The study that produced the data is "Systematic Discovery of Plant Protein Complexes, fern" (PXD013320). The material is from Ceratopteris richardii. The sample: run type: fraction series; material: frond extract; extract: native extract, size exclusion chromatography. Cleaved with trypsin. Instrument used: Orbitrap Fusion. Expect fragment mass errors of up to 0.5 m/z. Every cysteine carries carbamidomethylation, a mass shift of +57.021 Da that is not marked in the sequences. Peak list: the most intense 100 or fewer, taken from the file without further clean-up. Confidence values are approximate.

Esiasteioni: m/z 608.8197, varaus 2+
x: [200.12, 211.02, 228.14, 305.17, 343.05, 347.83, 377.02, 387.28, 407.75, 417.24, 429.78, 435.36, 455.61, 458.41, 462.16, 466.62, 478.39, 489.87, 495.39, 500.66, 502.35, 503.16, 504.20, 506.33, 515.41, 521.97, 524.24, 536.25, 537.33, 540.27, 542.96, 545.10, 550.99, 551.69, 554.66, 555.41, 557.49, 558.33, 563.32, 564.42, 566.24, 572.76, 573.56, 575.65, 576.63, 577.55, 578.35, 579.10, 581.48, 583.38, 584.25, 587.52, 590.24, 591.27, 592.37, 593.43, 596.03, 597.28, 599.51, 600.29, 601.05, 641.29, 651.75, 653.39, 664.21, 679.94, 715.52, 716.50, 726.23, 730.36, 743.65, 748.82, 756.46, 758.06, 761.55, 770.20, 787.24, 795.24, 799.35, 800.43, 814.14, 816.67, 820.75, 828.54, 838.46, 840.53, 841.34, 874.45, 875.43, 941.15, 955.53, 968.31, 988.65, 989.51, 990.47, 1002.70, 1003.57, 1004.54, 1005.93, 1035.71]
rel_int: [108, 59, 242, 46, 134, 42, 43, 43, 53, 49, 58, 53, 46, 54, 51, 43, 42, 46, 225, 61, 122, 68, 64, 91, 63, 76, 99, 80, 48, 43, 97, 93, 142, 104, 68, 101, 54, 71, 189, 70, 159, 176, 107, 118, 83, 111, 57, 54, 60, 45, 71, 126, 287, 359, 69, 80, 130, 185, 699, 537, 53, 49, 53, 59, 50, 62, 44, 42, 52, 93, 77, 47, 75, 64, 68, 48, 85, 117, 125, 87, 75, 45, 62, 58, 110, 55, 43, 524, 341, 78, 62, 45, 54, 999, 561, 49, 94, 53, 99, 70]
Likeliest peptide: NIDPLTTWTR (0.99)
Precursor mass error: +0.0 ppm
Matched intensity: 38%
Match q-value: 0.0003
Source protein: Uncharacterized protein (KP509_30G016000, A0A8T2R037)
Protein's organism: Ceratopteris richardii
Neutral mass: 1215.625 Da
Residues the ladder does not order: N1-I2, P4-T6, W8-R10
Ions assigned: 200.12 -> a2 | 211.02 -> b2-17 | 228.14 -> b2 | 343.05 -> b3 | 462.16 -> y3 | 495.39 -> y8^2+ | 536.25 -> b5-17 | 542.96 -> y9-18^2+ | 563.32 -> y4 | 564.42 -> y4 M+1 | 599.51 -> precursor-18^2+ | 874.45 -> y7 | 875.43 -> y7 M+1 | 989.51 -> y8 | 990.47 -> y8 M+1